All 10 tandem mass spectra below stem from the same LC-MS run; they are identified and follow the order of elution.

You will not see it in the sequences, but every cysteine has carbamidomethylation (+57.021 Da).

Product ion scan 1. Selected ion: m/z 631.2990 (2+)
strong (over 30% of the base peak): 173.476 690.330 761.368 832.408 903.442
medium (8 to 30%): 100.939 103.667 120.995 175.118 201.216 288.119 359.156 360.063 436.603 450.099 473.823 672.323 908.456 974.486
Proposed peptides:
1) TDAAAAAPSEETK [0.90]
Identified fragments: 690.330 is y6; 761.368 is y7; 832.408 is y8; 903.442 is y9; 974.486 is y10; 288.119 is b3; 359.156 is b4; 672.323 is y6-H2O

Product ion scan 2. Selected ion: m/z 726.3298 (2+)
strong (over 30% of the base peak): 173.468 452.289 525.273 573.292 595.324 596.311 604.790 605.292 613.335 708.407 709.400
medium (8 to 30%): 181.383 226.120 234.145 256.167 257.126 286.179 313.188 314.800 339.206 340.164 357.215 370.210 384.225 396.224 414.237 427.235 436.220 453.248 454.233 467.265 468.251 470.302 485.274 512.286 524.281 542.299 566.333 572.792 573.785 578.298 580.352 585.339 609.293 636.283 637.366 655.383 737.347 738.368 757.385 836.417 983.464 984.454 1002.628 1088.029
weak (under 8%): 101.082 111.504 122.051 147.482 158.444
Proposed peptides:
1) ENPQM[+15.9949]VQM[+15.9949]VESK [0.90]
Identified fragments: 234.145 is y2; 609.293 is y5; 737.347 is y6; 836.417 is y7; 983.464 is y8; 604.790 is y10++; 572.792 is y10-CH4SO++; 573.292 is y10-CH4SO++ M+1; 605.292 is y10++ M+1

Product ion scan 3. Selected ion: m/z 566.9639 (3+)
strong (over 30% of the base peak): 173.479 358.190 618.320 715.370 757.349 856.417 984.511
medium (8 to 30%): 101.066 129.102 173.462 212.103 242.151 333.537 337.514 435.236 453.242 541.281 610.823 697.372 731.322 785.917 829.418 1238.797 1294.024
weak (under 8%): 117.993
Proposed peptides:
1) IDRENEVKPPSTTGR [0.90]
Identified fragments: 618.320 is y6; 715.370 is y7; 358.190 is y7++; 757.349 is b6; 856.417 is b7; 984.511 is b8; 541.281 is b9++

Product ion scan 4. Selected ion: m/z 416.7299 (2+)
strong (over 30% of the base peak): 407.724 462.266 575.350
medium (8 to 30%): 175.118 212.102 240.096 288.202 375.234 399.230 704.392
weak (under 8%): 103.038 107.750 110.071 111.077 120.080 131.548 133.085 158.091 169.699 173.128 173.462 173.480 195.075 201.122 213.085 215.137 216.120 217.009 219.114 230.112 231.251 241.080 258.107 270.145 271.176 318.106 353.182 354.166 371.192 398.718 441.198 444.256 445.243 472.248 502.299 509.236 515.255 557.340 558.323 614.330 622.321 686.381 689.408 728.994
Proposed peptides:
1) QELSSLR [0.99]
Identified fragments: 175.118 is y1; 288.202 is y2; 375.234 is y3; 462.266 is y4; 575.350 is y5; 704.392 is y6; 258.107 is b2; 371.192 is b3; 158.091 is y1-NH3; 271.176 is y2-NH3; 444.256 is y4-H2O; 445.243 is y4-NH3; 557.340 is y5-H2O; 558.323 is y5-NH3; 686.381 is y6-H2O; 240.096 is b2-H2O; 241.080 is b2-NH3; 353.182 is b3-H2O; 354.166 is b3-NH3; 441.198 is b4-NH3; 230.112 is a2; 407.724 is p-H2O++; 173.128 is internal-LS-CO; 201.122 is internal-LS

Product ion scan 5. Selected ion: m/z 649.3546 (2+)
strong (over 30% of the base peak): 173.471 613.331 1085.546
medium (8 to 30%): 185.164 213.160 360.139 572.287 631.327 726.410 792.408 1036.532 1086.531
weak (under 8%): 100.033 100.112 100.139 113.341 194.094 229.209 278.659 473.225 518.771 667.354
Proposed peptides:
1) IVTEEIPGPQSK [0.90]
Identified fragments: 613.331 is y6; 726.410 is y7; 1085.546 is y10; 213.160 is b2; 572.287 is b5; 667.354 is b6-H2O; 185.164 is a2; 360.139 is internal-TEE; 473.225 is internal-TEEI

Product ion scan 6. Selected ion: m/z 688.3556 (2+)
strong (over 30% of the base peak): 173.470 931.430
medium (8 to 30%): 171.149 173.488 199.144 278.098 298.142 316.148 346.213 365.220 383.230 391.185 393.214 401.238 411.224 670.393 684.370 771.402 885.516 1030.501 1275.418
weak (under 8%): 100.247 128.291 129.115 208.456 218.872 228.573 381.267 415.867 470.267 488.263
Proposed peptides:
1) VVFVCSPGNPTAK [0.90]
Identified fragments: 684.370 is y7; 771.402 is y8; 931.430 is y9; 1030.501 is y10; 199.144 is b2; 346.213 is b3; 171.149 is a2

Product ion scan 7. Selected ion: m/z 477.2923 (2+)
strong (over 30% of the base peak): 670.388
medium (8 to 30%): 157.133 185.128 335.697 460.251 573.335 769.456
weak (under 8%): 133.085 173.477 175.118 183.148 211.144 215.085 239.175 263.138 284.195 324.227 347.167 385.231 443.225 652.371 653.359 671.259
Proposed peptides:
1) AIVPILGDR [0.99]
Identified fragments: 175.118 is y1; 347.167 is y3; 460.251 is y4; 573.335 is y5; 670.388 is y6; 335.697 is y6++; 769.456 is y7; 385.231 is y7++; 185.128 is b2; 284.195 is b3; 443.225 is y4-NH3; 652.371 is y6-H2O; 653.359 is y6-NH3; 157.133 is a2; 183.148 is internal-PI-CO; 211.144 is internal-PI; 324.227 is internal-PIL

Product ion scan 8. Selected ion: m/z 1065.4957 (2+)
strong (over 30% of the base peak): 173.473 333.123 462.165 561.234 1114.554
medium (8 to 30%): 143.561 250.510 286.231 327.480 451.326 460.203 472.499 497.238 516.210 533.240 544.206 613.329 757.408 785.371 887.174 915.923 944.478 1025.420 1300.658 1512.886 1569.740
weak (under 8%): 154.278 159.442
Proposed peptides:
1) M[+15.9949]GQEVPGDSVGPEFAGYVFK [0.90]
Identified fragments: 613.329 is y5; 1114.554 is y10; 1300.658 is y12; 1569.740 is y15; 785.371 is y15++; 333.123 is b3; 462.165 is b4; 561.234 is b5; 497.238 is b5-CH4SO; 544.206 is b5-NH3; 533.240 is a5

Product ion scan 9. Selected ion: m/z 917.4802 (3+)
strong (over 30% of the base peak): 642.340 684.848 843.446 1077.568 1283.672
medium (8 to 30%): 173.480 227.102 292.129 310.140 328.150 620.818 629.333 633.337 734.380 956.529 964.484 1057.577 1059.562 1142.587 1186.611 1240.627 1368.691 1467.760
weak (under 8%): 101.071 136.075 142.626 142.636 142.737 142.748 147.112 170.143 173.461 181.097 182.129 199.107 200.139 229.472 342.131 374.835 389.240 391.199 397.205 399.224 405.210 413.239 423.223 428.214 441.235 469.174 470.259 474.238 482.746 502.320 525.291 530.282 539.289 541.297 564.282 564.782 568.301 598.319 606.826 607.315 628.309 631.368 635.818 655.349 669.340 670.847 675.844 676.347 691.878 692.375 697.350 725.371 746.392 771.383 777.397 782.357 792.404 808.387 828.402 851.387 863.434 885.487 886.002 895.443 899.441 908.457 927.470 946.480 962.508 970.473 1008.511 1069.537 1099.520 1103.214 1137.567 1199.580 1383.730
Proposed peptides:
1) LGVEAAGGHATIYQVPETLPDEILEK [0.99]
Identified fragments: 147.112 is y1; 389.240 is y3; 502.320 is y4; 631.368 is y5; 746.392 is y6; 843.446 is y7; 956.529 is y8; 1057.577 is y9; 1186.611 is y10; 1283.672 is y11; 642.340 is y11++; 691.878 is y12++; 399.224 is b4; 470.259 is b5; 541.297 is b6; 598.319 is b7; 792.404 is b9; 863.434 is b10; 964.484 is b11; 482.746 is b11++; 1077.568 is b12; 539.289 is b12++; 1240.627 is b13; 620.818 is b13++; 1368.691 is b14; 684.848 is b14++; 1467.760 is b15; 734.380 is b15++; 633.337 is y11-H2O++; 946.480 is b11-H2O; 1059.562 is b12-H2O; 530.282 is b12-H2O++; 675.844 is b14-H2O++; 725.371 is b15-H2O++; 199.107 is internal-PE-CO; 227.102 is internal-PE; 292.129 is internal-YQ; 310.140 is internal-PET-H2O; 328.150 is internal-PET; 342.131 is internal-PDE; 391.199 is internal-YQV; 405.210 is internal-IYQ; 441.235 is internal-PETL; 568.301 is internal-PDEIL; 101.071 is Q immonium; 136.075 is Y immonium; 676.347 is b14-H2O++ M+1; 692.375 is y12++ M+1

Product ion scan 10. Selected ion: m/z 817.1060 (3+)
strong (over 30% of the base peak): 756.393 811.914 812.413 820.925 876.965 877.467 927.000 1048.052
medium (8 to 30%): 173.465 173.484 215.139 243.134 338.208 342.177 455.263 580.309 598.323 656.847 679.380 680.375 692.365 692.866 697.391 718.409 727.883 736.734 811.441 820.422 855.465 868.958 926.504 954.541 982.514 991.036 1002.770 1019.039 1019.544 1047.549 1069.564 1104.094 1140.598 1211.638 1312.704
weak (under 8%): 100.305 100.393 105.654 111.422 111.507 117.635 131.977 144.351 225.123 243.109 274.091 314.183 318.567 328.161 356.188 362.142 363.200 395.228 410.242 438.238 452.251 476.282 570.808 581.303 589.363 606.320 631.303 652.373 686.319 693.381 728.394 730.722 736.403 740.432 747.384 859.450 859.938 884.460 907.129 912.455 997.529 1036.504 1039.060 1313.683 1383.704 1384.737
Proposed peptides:
1) ELLGGQVLQGAATAADVHELLTSR [0.99]
Identified fragments: 363.200 is y3; 476.282 is y4; 589.363 is y5; 718.409 is y6; 855.465 is y7; 954.541 is y8; 1069.564 is y9; 1140.598 is y10; 570.808 is y10++; 1211.638 is y11; 606.320 is y11++; 656.847 is y12++; 692.365 is y13++; 727.883 is y14++; 756.393 is y15++; 820.422 is y16++; 876.965 is y17++; 926.504 is y18++; 1019.039 is y20++; 1047.549 is y21++; 1104.094 is y22++; 243.134 is b2; 598.323 is b6; 697.391 is b7; 747.384 is y15-H2O++; 811.914 is y16-NH3++; 225.123 is b2-H2O; 338.208 is b3-H2O; 395.228 is b4-H2O; 452.251 is b5-H2O; 580.309 is b6-H2O; 679.380 is b7-H2O; 215.139 is a2; 243.109 is internal-GGQ; 328.161 is internal-QGAA; 342.177 is internal-GGQV; 692.866 is y13++ M+1; 812.413 is y16-NH3++ M+1; 877.467 is y17++ M+1; 927.000 is y18++ M+1; 1019.544 is y20++ M+1; 1048.052 is y21++ M+1

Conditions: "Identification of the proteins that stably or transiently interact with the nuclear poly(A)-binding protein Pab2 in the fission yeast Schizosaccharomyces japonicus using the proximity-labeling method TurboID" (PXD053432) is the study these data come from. The specimen is from Schizosaccharomyces japonicus. Sample conditions: material: vegetative cells; genotype: Pab2-TurboID fusion; treatment: bait: Pab2-TurboID proximity labeling; extract: streptavidin enrichment of biotinylated proteins. Protein digestion was performed with trypsin. The spectra come from Orbitrap Fusion, and fragmentation was by HCD.